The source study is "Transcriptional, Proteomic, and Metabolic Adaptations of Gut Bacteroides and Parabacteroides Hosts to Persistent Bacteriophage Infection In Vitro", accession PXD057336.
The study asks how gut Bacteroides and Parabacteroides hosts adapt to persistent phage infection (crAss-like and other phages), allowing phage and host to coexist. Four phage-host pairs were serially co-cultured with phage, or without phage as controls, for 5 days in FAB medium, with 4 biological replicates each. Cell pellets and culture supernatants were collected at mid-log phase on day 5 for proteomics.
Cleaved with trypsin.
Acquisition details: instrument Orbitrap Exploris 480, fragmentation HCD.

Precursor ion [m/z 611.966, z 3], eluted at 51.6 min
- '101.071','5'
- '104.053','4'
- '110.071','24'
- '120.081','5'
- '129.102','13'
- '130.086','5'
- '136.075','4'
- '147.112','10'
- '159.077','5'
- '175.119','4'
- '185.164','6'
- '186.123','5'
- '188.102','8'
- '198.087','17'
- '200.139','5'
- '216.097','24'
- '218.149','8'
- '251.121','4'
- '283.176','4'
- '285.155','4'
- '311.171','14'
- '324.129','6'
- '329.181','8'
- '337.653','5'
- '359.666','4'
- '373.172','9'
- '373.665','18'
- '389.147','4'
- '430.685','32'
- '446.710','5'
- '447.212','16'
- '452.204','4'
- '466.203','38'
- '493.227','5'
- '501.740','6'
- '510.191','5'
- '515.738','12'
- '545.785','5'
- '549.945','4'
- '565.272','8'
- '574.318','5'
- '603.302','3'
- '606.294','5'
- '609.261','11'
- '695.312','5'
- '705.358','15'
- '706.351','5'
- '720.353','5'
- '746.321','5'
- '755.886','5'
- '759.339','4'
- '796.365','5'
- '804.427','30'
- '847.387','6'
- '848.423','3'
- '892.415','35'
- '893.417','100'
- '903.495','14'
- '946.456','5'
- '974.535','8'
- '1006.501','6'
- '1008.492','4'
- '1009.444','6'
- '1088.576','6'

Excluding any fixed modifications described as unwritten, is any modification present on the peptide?
Nope.

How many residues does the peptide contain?
Residue count: 17.

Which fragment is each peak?
immonium Q (101.071); immonium M (104.053); immonium H (110.071); y1-H2O (129.102); y1-NH3 (130.086); y1 (147.112); a2 (159.077); y2-H2O (200.139); y2 (218.149); NAV internal (285.155); b3 (324.129); b7(2+) (373.665); MEQ internal (389.147); b8(2+) (430.685); b9(2+) (466.203); b5 (510.191); b10(2+) (515.738); y15(3+) (549.945); b11(2+) (565.272); y5 (574.318); precursor-NH3(3+) (606.294); b6 (609.261); b13(2+) (695.312); y6 (705.358); b7 (746.321); y14(2+) (755.886); b14(2+) (759.339); y7 (804.427); y8 (903.495); y9 (974.535); y10 (1088.576)

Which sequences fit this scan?
DAHDAVHNAVVMEQVAK
Conf.: secure, 99%